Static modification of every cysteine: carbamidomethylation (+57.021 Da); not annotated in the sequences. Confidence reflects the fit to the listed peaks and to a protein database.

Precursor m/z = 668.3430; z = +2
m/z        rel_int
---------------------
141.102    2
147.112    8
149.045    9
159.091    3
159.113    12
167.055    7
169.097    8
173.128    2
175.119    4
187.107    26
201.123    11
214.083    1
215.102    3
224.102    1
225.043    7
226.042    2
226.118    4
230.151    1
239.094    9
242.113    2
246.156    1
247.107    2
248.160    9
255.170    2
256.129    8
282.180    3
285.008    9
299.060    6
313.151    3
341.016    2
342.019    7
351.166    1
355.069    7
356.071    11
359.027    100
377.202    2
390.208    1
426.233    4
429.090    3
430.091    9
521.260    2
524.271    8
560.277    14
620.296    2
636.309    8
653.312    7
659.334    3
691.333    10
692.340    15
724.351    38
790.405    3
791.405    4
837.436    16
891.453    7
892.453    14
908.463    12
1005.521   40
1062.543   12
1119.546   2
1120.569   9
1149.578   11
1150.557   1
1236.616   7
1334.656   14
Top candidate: VSSGPALAEFETK - 0.99
Mods: none
Formula: C59H94N14O21
Theoretical neutral mass: 1334.6718 Da
Precursor error: -0.3 ppm
Explained intensity: 42%
Bond coverage: 12 of 12
Residues the ladder does not order: none
Identified fragments: 147.11 is y1 | 159.11 is a2 | 169.10 is b2-H2O | 187.11 is b2 | 224.10 is SGP-H2O internal | 226.12 is GPA internal | 230.15 is y2-H2O | 242.11 is SGP internal | 248.16 is y2 | 256.13 is b3-H2O | 282.18 is PAL internal | 313.15 is b4-H2O | 377.20 is y3 | 524.27 is y4 | 653.31 is y5 | 659.33 is p-H2O^2 | 724.35 is y6 | 837.44 is y7 | 908.46 is y8 | 1005.52 is y9 | 1062.54 is y10 | 1149.58 is y11 | 1236.62 is y12

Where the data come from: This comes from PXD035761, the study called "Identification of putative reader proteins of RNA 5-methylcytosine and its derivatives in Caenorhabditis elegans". The sample was prepared from Caenorhabditis elegans. Sample conditions: material: whole worm lysate, RNA bait pulldown; time: gravid adult; medium: NGM plates with E. coli HB101. Digestion was done with trypsin. The instrument in this experiment was Q Exactive. Fragment peaks have been charge-reduced to 1+ wherever their charge could be determined.